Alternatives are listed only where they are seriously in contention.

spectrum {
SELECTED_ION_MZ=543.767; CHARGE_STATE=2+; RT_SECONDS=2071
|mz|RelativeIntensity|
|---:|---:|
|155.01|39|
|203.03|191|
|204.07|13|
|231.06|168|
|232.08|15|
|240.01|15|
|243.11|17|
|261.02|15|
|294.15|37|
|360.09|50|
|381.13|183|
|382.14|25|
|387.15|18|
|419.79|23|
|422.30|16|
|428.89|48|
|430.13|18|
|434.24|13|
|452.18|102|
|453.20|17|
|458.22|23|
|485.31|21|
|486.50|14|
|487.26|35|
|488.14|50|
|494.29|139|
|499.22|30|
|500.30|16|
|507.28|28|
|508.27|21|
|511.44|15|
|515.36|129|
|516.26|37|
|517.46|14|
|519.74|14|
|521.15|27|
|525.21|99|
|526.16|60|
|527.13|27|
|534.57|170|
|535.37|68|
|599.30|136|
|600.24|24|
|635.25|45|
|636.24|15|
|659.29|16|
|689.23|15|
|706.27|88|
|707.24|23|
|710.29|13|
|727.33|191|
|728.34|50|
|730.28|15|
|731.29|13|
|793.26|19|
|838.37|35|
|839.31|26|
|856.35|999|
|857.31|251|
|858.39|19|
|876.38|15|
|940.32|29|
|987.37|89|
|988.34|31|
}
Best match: VMEQFASFK
Confidence: 0.99
Formula: C50H75N11O14S | Matched intensity: 76% | Cleavages seen: 8 of 8 | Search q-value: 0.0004 | Precursor neutral mass: 1085.519 Da | Order not shown by the fragments: none
Fragment annotation: 203.03 a2; 231.06 b2; 294.15 y2; 360.09 b3; 381.13 y3; 382.14 y3 iso1; 428.89 y7++; 452.18 y4; 453.20 y4 iso1; 488.14 b4; 494.29 y8++; 534.57 precursor-H2O++; 599.30 y5; 600.24 y5 iso1; 635.25 b5; 636.24 b5 iso1; 706.27 b6; 707.24 b6 iso1; 727.33 y6; 728.34 y6 iso1; 793.26 b7; 838.37 y7-H2O; 856.35 y7; 857.31 y7 iso1; 940.32 b8; 987.37 y8; 988.34 y8 iso1

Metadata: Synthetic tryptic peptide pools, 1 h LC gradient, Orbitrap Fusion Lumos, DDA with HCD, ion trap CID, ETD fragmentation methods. Sample details: run type: standard; material: synthetic tryptic peptide pool. Fragment ions were generated by CID. Fragment tolerance: 0.5 m/z. The peptides are synthetic standards.